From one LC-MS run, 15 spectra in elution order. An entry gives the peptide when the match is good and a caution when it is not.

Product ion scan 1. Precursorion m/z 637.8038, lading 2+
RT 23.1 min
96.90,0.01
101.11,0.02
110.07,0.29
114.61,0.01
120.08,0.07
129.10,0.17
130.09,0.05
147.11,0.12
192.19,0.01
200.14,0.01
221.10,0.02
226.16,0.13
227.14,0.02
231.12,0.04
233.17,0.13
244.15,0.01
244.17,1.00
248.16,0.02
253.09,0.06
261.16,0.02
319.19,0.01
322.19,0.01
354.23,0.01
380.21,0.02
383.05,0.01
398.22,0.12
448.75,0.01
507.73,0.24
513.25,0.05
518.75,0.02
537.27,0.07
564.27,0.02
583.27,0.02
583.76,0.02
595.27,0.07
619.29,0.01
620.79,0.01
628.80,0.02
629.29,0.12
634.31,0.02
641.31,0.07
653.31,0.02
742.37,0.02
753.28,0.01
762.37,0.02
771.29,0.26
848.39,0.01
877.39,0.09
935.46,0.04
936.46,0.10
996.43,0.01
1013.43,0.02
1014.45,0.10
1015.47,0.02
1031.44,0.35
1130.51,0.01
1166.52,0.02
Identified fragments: 147.11 [y(1)+], 244.17 [y(2)+], 634.31 [y(6)+], 762.37 [y(7)+], 877.39 [y(8)+], 1014.45 [y(9)+], 507.73 [y(9)++], 564.27 [y(10)++], 261.16 [b(2)+], 398.22 [b(3)+], 513.25 [b(4)+], 641.31 [b(5)+], 1031.44 [b(9)+], 129.10 [y(1)-H2O+], 130.09 [y(1)-NH3+], 226.16 [y(2)-H2O+], 227.14 [y(2)-NH3+], 996.43 [y(9)-H2O+], 380.21 [b(3)-H2O+], 1013.43 [b(9)-H2O+], 233.17 [a(2)+], 628.80 [precursor-H2O++], 629.29 [precursor-NH3++], 253.09 [int HD], 101.11 [imm. K], 110.07 [imm. H], 120.08 [imm. F]
Proposed peptides:
#1 FIHDQTSSN[+0.9840]PK (firm, 99%)
Elemental formula: C55H83N15O20 | Calculated mass: 1273.5939 Da | Backbone bonds with an ion: 7 of 10

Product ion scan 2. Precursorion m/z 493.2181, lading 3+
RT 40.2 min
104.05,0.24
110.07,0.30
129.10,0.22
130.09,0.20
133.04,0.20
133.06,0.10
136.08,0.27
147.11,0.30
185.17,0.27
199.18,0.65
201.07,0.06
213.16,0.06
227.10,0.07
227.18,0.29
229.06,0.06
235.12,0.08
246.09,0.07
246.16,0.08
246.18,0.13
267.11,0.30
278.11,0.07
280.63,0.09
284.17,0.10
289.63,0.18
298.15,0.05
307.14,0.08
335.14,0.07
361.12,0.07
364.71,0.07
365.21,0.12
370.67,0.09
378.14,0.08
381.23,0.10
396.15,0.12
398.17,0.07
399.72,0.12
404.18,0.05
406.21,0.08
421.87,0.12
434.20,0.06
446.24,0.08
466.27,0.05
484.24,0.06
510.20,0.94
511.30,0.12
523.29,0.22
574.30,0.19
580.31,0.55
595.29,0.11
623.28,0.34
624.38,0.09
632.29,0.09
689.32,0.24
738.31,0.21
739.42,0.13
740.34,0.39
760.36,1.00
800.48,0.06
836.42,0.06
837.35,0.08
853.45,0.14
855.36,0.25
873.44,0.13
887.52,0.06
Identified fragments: 147.11 [y(1)+], 246.18 [y(2)+], 466.27 [y(4)+], 523.29 [y(5)+], 580.31 [y(6)+], 740.34 [y(7)+], 370.67 [y(7)++], 855.36 [y(8)+], 267.11 [b(2)+], 396.15 [b(3)+], 510.20 [b(4)+], 623.28 [b(5)+], 738.31 [b(6)+], 129.10 [y(1)-H2O+], 130.09 [y(1)-NH3+], 837.35 [y(8)-H2O+], 378.14 [b(3)-H2O+], 595.29 [a(5)+], 278.11 [int GGY], 335.14 [int GGGY], 110.07 [imm. H], 133.04 [imm. C(cam)], 136.08 [imm. Y]
Proposed peptides:
#1 HEQ[+0.9840]NIDC[+57.0215]GGGYVK (good, 95%)
Elemental formula: C61H92N18O23S | Calculated mass: 1476.6303 Da | Backbone bonds with an ion: 10 of 12

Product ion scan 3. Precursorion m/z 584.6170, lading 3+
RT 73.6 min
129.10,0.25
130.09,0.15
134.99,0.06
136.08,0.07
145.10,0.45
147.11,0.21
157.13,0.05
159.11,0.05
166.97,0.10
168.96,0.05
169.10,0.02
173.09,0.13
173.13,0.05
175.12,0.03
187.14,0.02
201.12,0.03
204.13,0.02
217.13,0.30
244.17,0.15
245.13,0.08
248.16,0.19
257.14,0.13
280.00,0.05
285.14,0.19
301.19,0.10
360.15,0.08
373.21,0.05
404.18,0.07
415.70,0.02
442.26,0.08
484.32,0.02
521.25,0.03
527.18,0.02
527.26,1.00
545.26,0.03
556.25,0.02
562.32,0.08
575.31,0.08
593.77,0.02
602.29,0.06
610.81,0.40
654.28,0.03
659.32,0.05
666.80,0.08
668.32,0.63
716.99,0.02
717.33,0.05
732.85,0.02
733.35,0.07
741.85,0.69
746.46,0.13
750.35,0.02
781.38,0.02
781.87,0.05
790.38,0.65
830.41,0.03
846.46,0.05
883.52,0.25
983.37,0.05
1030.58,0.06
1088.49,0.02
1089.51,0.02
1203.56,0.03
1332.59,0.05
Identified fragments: 147.11 [y(1)+], 248.16 [y(2)+], 733.35 [y(6)+], 830.41 [y(7)+], 415.70 [y(7)++], 610.81 [y(10)++], 668.32 [y(11)++], 741.85 [y(12)++], 790.38 [y(13)++], 527.26 [y(13)+++], 173.09 [b(2)+], 129.10 [y(1)-H2O+], 130.09 [y(1)-NH3+], 659.32 [y(11)-H2O++], 732.85 [y(12)-H2O++], 781.38 [y(13)-H2O++], 781.87 [y(13)-NH3++], 145.10 [a(2)+], 169.10 [int AP], 217.13 [int PF-CO], 245.13 [int PF], 360.15 [int PFD], 750.35 [int PFDSRF]
Proposed peptides:
#1 TAPFDSRFPNQNQ[+0.9840]TK (tentative, 55%)
#2 TAPFDSRFPNQN[+0.9840]QTK (speculative, 20%)
#3 TAPFDSRFPNQ[+0.9840]NQTK (speculative, 15%)
#4 TAPFDSRFPN[+0.9840]QNQTK (speculative, 5%)
Too few site-determining ions to place the modification firmly.

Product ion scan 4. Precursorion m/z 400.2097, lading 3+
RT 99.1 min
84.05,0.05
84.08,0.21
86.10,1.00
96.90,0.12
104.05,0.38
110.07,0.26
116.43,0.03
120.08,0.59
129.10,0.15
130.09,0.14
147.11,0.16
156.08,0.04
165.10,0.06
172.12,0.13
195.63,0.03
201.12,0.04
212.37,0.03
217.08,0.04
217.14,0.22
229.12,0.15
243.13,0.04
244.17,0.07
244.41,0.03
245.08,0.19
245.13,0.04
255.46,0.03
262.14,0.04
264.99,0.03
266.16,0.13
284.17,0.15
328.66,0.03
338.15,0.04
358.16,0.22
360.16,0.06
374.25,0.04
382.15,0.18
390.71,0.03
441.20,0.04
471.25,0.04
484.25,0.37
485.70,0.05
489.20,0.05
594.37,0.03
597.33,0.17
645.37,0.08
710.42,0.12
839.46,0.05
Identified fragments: 147.11 [y(1)+], 284.17 [y(2)+], 484.25 [y(4)+], 597.33 [y(5)+], 710.42 [y(6)+], 839.46 [y(7)+], 245.13 [b(2)+], 360.16 [b(3)+], 489.20 [b(4)+], 129.10 [y(1)-H2O+], 130.09 [y(1)-NH3+], 266.16 [y(2)-H2O+], 217.14 [a(2)+], 201.12 [int LD-CO], 217.08 [int DE-CO], 229.12 [int LD], 243.13 [int EL], 245.08 [int DE], 338.15 [int AEH], 358.16 [int LDE], 471.25 [int LDEL], 84.05 [imm. E-H2O], 84.08 [imm. K-NH3], 86.10 [imm. L/I], 104.05 [imm. M], 110.07 [imm. H]
Proposed peptides:
#1 MLDELLAEHK (firm, 99%)
Elemental formula: C52H87N13O17S | Calculated mass: 1197.6064 Da | Backbone bonds with an ion: 7 of 9

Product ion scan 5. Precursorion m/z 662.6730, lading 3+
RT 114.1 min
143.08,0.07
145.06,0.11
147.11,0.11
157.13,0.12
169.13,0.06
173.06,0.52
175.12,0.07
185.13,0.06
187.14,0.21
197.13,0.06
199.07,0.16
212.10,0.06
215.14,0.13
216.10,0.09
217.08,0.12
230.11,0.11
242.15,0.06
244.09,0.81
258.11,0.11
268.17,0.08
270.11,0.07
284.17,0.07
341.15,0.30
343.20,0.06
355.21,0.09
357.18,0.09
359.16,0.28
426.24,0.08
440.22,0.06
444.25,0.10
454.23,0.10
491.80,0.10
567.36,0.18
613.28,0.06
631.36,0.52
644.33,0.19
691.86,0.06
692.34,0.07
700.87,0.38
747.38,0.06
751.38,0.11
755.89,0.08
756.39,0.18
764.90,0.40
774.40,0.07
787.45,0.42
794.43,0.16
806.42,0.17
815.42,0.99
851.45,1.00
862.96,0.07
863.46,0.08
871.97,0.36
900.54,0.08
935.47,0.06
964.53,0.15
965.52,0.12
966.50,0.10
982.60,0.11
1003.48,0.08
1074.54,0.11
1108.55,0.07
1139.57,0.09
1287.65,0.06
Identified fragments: 147.11 [y(1)+], 284.17 [y(2)+], 355.21 [y(3)+], 1074.54 [y(9)+], 1287.65 [y(11)+], 644.33 [y(11)++], 700.87 [y(12)++], 764.90 [y(13)++], 815.42 [y(14)++], 871.97 [y(15)++], 173.06 [b(2)+], 244.09 [b(3)+], 357.18 [b(4)+], 691.86 [y(12)-H2O++], 755.89 [y(13)-H2O++], 756.39 [y(13)-NH3++], 806.42 [y(14)-H2O++], 862.96 [y(15)-H2O++], 440.22 [b(5)-H2O+], 966.50 [b(10)-NH3+], 145.06 [a(2)+], 216.10 [a(3)+], 157.13 [int AL-CO], 185.13 [int AL], 187.14 [int LT-CO], 197.13 [int LT-H2O], 212.10 [int TQ-H2O], 215.14 [int LT], 230.11 [int TQ], 242.15 [int QL], 343.20 [int LTQ], 863.46 [y(15)-H2O++ isotope]
Proposed peptides:
#1 DGALTQLNVAFSREQ[+0.9840]AHK (good, 90%)
Elemental formula: C85H136N26O29 | Calculated mass: 1984.9967 Da | Backbone bonds with an ion: 10 of 17

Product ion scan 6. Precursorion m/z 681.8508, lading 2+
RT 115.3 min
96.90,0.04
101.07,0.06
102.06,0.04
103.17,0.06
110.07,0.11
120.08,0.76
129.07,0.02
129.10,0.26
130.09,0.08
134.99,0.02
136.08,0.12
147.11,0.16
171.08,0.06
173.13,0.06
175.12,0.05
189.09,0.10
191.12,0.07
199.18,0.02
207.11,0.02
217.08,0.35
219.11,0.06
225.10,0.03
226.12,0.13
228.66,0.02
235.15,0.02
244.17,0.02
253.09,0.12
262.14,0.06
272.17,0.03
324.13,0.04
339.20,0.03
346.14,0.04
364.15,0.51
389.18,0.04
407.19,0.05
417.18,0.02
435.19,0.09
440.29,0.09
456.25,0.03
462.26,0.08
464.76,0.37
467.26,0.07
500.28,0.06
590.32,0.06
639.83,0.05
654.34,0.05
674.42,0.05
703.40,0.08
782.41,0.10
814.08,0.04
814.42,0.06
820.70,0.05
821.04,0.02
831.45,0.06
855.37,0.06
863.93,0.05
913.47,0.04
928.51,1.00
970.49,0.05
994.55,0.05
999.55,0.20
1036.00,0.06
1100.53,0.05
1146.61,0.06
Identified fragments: 147.11 [y(1)+], 262.14 [y(2)+], 462.26 [y(4)+], 590.32 [y(5)+], 703.40 [y(6)+], 831.45 [y(7)+], 928.51 [y(8)+], 464.76 [y(8)++], 999.55 [y(9)+], 500.28 [y(9)++], 1146.61 [y(10)+], 217.08 [b(2)+], 364.15 [b(3)+], 435.19 [b(4)+], 129.10 [y(1)-H2O+], 130.09 [y(1)-NH3+], 456.25 [y(8)-NH3++], 346.14 [b(3)-H2O+], 417.18 [b(4)-H2O+], 189.09 [a(2)+], 407.19 [a(4)+], 191.12 [int FA-CO], 219.11 [int FA], 226.12 [int PQ], 339.20 [int PQL], 467.26 [int PQLQ], 101.07 [imm. Q], 120.08 [imm. F]
Proposed peptides:
#1 TDFAPQLQSLN[+0.9840]K (firm, 99%)
Elemental formula: C60H95N15O21 | Calculated mass: 1361.6827 Da | Backbone bonds with an ion: 9 of 11

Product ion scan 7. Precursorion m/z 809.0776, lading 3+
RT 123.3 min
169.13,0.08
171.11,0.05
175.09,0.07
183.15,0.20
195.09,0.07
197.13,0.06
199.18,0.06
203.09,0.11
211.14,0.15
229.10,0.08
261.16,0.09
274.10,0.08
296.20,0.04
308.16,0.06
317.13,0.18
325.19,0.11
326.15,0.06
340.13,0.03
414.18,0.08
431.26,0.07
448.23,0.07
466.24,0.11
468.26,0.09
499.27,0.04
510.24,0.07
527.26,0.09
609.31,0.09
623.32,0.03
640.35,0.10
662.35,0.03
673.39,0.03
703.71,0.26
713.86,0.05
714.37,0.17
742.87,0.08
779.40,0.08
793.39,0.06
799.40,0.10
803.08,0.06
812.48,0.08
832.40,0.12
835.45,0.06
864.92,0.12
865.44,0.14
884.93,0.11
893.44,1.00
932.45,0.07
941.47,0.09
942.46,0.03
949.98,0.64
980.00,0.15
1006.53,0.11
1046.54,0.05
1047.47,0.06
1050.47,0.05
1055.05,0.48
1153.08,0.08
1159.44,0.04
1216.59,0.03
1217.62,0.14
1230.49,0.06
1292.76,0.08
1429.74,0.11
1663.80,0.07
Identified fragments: 261.16 [y(2)+], 431.26 [y(4)+], 673.39 [y(6)+], 1429.74 [y(13)+], 779.40 [y(15)++], 864.92 [y(17)++], 893.44 [y(18)++], 949.98 [y(19)++], 1006.53 [y(20)++], 1055.05 [y(21)++], 703.71 [y(21)+++], 203.09 [b(2)+], 317.13 [b(3)+], 414.18 [b(4)+], 527.26 [b(5)+], 640.35 [b(6)+], 884.93 [y(18)-NH3++], 941.47 [y(19)-NH3++], 1046.54 [y(21)-NH3++], 510.24 [b(5)-NH3+], 623.32 [b(6)-NH3+], 175.09 [a(2)+], 499.27 [a(5)+], 803.08 [precursor-H2O+++], 171.11 [int IG], 183.15 [int PI-CO], 211.14 [int PI], 325.19 [int NPI]
Proposed peptides:
#1 MANPIIGNGGAPDTTARDELGLNK (good, 90%)
Elemental formula: C101H169N31O36S | Calculated mass: 2424.2067 Da | Backbone bonds with an ion: 11 of 23

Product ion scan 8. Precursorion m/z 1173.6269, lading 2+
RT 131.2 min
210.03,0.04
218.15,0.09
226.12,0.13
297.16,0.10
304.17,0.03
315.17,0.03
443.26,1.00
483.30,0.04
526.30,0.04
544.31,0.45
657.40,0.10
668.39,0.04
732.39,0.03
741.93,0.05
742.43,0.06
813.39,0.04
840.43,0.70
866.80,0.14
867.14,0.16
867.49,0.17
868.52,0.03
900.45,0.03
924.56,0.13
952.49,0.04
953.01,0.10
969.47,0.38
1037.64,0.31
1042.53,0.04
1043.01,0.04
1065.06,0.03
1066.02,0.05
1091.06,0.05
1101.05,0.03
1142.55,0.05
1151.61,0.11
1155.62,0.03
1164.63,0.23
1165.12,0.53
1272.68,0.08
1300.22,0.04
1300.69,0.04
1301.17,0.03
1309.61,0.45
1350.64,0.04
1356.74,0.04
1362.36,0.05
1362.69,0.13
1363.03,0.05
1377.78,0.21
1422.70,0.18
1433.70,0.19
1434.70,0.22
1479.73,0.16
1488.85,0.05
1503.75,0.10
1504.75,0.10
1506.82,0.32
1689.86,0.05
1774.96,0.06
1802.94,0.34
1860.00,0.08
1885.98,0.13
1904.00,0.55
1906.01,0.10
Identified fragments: 218.15 [y(2)+], 443.26 [y(4)+], 544.31 [y(5)+], 657.40 [y(6)+], 924.56 [y(9)+], 1037.64 [y(10)+], 1377.78 [y(14)+], 1506.82 [y(15)+], 483.30 [b(4)+], 668.39 [b(6)+], 840.43 [b(8)+], 969.47 [b(9)+], 1309.61 [b(13)+], 1422.70 [b(14)+], 1479.73 [b(15)+], 1689.86 [b(17)+], 1802.94 [b(18)+], 1904.00 [b(19)+], 952.49 [b(19)++], 1065.06 [b(21)++], 526.30 [y(5)-H2O+], 1885.98 [b(19)-H2O+], 1774.96 [a(18)+], 1164.63 [precursor-H2O++], 1165.12 [precursor-NH3++], 226.12 [int PQ], 297.16 [int PQA]
Proposed peptides:
#1 NLRVNAGDQ[+0.9840]PGADLGPLITPQAK (firm, 99%)
Elemental formula: C101H168N30O34 | Calculated mass: 2345.2339 Da | Backbone bonds with an ion: 11 of 22

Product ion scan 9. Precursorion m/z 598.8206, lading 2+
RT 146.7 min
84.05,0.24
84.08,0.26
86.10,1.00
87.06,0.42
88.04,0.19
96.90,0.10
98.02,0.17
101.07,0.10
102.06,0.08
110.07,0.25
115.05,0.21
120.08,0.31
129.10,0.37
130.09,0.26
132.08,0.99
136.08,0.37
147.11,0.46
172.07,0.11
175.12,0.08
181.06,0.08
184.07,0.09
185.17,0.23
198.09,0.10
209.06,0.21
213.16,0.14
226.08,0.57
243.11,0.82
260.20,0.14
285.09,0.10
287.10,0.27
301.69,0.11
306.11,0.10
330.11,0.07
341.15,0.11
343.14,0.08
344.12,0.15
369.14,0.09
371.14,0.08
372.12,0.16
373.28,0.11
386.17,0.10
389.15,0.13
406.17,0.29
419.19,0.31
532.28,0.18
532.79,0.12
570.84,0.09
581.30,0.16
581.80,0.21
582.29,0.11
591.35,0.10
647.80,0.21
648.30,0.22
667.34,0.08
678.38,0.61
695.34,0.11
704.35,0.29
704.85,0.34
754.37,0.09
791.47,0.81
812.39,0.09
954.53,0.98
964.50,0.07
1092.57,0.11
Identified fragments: 147.11 [y(1)+], 260.20 [y(2)+], 373.28 [y(3)+], 591.35 [y(4)+], 678.38 [y(5)+], 791.47 [y(6)+], 954.53 [y(7)+], 243.11 [b(2)+], 406.17 [b(3)+], 129.10 [y(1)-H2O+], 130.09 [y(1)-NH3+], 532.79 [y(8)-H2O++], 226.08 [b(2)-NH3+], 389.15 [b(3)-NH3+], 87.06 [a(1)+], 306.11 [int SW[+31.9898]], 419.19 [int LSW[+31.9898]], 532.28 [int LSW[+31.9898]L], 84.05 [imm. Q-NH3], 84.08 [imm. K-NH3], 86.10 [imm. L/I], 101.07 [imm. Q], 136.08 [imm. Y]
Proposed peptides:
#1 NQYLSW[+31.9898]LIK (good, 90%)
Elemental formula: C56H85N13O16 | Calculated mass: 1195.6237 Da | Backbone bonds with an ion: 7 of 8

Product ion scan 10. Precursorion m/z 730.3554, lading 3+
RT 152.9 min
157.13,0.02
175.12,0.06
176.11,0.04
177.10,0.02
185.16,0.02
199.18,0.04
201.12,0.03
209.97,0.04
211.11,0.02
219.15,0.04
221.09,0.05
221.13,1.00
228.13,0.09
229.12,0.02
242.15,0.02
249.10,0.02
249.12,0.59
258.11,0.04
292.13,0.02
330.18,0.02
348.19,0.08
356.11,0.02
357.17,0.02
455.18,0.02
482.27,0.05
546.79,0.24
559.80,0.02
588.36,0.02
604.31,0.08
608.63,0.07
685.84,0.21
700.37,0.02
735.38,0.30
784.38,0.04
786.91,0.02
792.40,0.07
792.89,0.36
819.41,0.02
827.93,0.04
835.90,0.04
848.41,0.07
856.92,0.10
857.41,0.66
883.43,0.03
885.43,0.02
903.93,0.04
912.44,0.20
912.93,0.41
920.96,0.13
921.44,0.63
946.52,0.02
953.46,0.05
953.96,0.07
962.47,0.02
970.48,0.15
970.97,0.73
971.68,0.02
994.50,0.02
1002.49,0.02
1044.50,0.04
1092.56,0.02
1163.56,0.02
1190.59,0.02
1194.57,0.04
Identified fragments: 175.12 [y(1)+], 588.36 [y(5)+], 482.27 [y(8)++], 546.79 [y(9)++], 604.31 [y(10)++], 685.84 [y(11)++], 735.38 [y(12)++], 792.89 [y(13)++], 857.41 [y(14)++], 921.44 [y(15)++], 970.97 [y(16)++], 1044.50 [y(17)++], 249.12 [b(2)+], 348.19 [b(3)+], 700.37 [y(6)-NH3+], 946.52 [y(8)-NH3+], 1190.59 [y(10)-NH3+], 784.38 [y(13)-NH3++], 848.41 [y(14)-H2O++], 912.44 [y(15)-H2O++], 912.93 [y(15)-NH3++], 330.18 [b(3)-H2O+], 221.13 [a(2)+], 201.12 [int VE-CO], 211.11 [int VE-H2O], 228.13 [int VQ], 229.12 [int VE], 258.11 [int QE], 357.17 [int VQE]
Proposed peptides:
#1 TFVQEN[+0.9840]VYDEFVERSVAR (good, 95%)
Elemental formula: C97H145N25O33 | Calculated mass: 2188.0437 Da | Backbone bonds with an ion: 12 of 17

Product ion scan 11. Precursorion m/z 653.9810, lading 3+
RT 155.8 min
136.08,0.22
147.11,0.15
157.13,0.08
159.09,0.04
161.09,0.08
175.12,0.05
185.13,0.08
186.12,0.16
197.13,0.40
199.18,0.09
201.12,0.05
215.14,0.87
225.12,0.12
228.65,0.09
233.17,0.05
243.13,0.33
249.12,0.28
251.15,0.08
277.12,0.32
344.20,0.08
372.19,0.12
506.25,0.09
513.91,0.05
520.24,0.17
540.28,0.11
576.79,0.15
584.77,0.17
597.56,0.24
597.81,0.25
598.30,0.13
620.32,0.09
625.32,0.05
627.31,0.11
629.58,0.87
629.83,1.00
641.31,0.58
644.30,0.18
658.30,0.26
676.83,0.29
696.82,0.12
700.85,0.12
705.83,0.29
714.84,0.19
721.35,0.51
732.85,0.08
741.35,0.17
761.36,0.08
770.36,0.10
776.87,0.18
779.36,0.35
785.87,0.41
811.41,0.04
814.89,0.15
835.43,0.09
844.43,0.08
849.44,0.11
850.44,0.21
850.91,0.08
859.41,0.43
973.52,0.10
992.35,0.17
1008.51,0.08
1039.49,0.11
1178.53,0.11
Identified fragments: 161.09 [y(2)+], 540.28 [y(5)+], 620.32 [y(11)++], 721.35 [y(13)++], 785.87 [y(14)++], 859.41 [y(15)++], 243.13 [b(2)+], 779.36 [b(13)++], 776.87 [y(14)-H2O++], 225.12 [b(2)-H2O+], 372.19 [b(3)-H2O+], 770.36 [b(13)-H2O++], 215.14 [a(2)+]
Proposed peptides:
#1 ELFESDLDRISDHLEAA (good, 90%)
Elemental formula: C84H130N22O32 | Calculated mass: 1958.9222 Da | Backbone bonds with an ion: 7 of 16

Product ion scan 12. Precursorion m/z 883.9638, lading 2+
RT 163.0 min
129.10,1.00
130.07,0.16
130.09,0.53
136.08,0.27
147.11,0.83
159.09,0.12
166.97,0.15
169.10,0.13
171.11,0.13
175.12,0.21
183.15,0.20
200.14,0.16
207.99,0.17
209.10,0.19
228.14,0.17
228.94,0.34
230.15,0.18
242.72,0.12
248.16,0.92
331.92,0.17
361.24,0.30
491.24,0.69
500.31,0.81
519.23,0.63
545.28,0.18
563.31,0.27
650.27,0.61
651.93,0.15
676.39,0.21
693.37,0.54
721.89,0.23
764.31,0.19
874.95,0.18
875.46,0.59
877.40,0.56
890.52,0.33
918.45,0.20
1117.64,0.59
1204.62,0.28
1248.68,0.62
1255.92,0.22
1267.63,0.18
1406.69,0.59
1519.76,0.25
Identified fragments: 147.11 [y(1)+], 248.16 [y(2)+], 361.24 [y(3)+], 563.31 [y(5)+], 676.39 [y(6)+], 890.52 [y(8)+], 1117.64 [y(10)+], 1248.68 [y(11)+], 693.37 [y(12)++], 721.89 [y(13)++], 519.23 [b(6)+], 650.27 [b(7)+], 764.31 [b(8)+], 877.40 [b(9)+], 1204.62 [b(12)+], 1406.69 [b(14)+], 1519.76 [b(15)+], 129.10 [y(1)-H2O+], 130.09 [y(1)-NH3+], 230.15 [y(2)-H2O+], 545.28 [y(5)-H2O+], 491.24 [a(6)+], 874.95 [precursor-H2O++], 875.46 [precursor-NH3++], 171.11 [int GL], 200.14 [int NI-CO], 228.14 [int NI]
Proposed peptides:
#1 N[-17.0265]GGLGHMNITLLSDITK (fair, 70%)

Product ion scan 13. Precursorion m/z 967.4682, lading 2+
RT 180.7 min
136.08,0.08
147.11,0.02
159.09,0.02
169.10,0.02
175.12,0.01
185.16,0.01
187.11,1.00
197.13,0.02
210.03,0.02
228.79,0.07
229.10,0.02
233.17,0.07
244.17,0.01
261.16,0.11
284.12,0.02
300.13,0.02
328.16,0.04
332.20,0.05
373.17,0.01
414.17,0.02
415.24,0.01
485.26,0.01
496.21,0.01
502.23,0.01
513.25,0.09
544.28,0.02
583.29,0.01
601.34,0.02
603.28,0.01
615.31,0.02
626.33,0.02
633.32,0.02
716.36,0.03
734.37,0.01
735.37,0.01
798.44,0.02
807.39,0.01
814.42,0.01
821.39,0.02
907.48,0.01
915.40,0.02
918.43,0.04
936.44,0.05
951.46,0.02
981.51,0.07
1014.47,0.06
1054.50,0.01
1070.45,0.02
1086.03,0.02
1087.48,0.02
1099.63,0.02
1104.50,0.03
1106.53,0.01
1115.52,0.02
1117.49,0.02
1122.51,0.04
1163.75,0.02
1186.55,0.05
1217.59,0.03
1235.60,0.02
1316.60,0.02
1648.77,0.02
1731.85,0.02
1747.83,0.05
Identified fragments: 187.11 [y(2)+], 261.16 [b(2)+], 332.20 [b(3)+], 633.32 [b(6)+], 734.37 [b(7)+], 936.44 [b(9)+], 1122.51 [b(10)+], 1235.60 [b(11)+], 1648.77 [b(15)+], 1747.83 [b(16)+], 169.10 [y(2)-H2O+], 415.24 [b(4)-H2O+], 544.28 [b(5)-H2O+], 615.31 [b(6)-H2O+], 716.36 [b(7)-H2O+], 918.43 [b(9)-H2O+], 1104.50 [b(10)-H2O+], 1217.59 [b(11)-H2O+], 233.17 [a(2)+], 197.13 [int VP], 229.10 [int NN], 300.13 [int NAN], 328.16 [int NNV], 373.17 [int ATEA], 414.17 [int NANN], 502.23 [int SDWL], 159.09 [imm. W]
Proposed peptides:
#1 LFATEATSDWLNANNVPA (firm, 99%)
Elemental formula: C86H128N22O29 | Calculated mass: 1932.9218 Da | Backbone bonds with an ion: 9 of 17

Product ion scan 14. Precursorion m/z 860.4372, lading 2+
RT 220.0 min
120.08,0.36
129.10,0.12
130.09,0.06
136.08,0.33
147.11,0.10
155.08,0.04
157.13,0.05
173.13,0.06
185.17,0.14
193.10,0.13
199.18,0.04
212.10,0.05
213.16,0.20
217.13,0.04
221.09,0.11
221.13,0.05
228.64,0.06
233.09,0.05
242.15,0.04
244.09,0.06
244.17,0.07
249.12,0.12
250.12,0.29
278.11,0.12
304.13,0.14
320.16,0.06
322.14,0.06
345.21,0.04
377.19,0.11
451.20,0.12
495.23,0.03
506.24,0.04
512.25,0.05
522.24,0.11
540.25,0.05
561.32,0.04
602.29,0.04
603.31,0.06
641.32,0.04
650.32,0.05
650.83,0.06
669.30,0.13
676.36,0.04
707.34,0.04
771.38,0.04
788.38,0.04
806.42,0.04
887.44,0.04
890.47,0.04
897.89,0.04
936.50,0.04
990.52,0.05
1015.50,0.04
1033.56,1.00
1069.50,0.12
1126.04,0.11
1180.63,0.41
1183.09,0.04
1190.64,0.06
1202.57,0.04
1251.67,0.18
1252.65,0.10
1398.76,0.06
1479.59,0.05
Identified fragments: 147.11 [y(1)+], 561.32 [y(5)+], 676.36 [y(6)+], 936.50 [y(8)+], 1033.56 [y(9)+], 1180.63 [y(10)+], 1251.67 [y(11)+], 221.09 [b(2)+], 322.14 [b(3)+], 540.25 [b(5)+], 129.10 [y(1)-H2O+], 130.09 [y(1)-NH3+], 304.13 [b(3)-H2O+], 451.20 [b(4)-H2O+], 522.24 [b(5)-H2O+], 669.30 [b(6)-H2O+], 193.10 [a(2)+], 512.25 [a(5)+], 221.13 [int TF-CO], 249.12 [int TF], 320.16 [int TFA], 602.29 [int PFLDE], 120.08 [imm. F], 136.08 [imm. Y]
Proposed peptides:
#1 GYTFAFPFLDESVVK (firm, 99%)
Elemental formula: C84H118N16O23 | Calculated mass: 1718.8556 Da | Backbone bonds with an ion: 9 of 14

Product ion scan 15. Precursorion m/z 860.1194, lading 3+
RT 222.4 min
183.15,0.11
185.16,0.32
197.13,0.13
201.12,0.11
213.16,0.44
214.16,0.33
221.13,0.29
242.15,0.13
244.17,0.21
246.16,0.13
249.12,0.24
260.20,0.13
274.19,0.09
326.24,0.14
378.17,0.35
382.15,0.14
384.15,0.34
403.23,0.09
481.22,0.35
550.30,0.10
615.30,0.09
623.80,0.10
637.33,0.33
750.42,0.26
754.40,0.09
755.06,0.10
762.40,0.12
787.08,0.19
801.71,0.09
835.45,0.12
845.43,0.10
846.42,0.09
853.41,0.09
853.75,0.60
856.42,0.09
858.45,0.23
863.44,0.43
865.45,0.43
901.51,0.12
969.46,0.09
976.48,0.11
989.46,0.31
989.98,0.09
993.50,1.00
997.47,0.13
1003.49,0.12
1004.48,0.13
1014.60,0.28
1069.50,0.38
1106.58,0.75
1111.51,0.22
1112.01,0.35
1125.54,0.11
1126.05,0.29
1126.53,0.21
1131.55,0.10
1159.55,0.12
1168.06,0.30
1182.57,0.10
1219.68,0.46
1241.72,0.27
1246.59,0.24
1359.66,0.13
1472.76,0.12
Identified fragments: 274.19 [y(2)+], 403.23 [y(3)+], 550.30 [y(4)+], 637.33 [y(5)+], 750.42 [y(6)+], 865.45 [y(7)+], 993.50 [y(8)+], 1106.58 [y(9)+], 1219.68 [y(10)+], 858.45 [y(15)++], 382.15 [b(3)+], 481.22 [b(4)+], 762.40 [b(7)+], 863.44 [b(8)+], 1131.55 [b(11)+], 1246.59 [b(12)+], 623.80 [b(12)++], 1359.66 [b(13)+], 1472.76 [b(14)+], 976.48 [y(8)-NH3+], 845.43 [b(8)-H2O+], 835.45 [a(8)+], 384.15 [int PNGD]
Proposed peptides:
#1 FD[-18.0106]HVPLATPNGDILIQDLSFEVR (good, 85%)
Elemental formula: C118H180N30O35 | Calculated mass: 2577.3227 Da | Backbone bonds with an ion: 15 of 22

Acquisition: Source organism: Mus musculus. Recorded for this sample: material: primary hepatocytes; genotype: liver-specific Cluh knockout. The digestion used trypsin. Recorded with HCD fragmentation (instrument: Q Exactive).